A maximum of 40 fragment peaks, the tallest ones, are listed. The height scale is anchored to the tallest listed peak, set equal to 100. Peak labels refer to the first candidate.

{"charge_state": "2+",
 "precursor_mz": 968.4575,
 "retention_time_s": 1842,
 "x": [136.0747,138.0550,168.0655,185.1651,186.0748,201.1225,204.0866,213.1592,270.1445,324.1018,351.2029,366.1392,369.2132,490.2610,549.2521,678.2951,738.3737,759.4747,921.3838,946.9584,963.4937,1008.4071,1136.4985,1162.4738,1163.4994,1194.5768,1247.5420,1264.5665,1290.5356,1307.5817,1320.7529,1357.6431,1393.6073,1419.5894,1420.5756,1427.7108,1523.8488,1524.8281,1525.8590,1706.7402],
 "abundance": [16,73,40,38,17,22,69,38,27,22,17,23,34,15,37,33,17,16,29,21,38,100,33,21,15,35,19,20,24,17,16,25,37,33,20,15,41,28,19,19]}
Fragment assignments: none
Best candidate: unassigned
Measured neutral mass: 1934.900 Da

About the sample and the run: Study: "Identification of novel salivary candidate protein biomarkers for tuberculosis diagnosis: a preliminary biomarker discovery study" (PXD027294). This one is from Homo sapiens. Experimental condition: material: saliva. The digesting enzyme was trypsin. Setup: Q Exactive, HCD.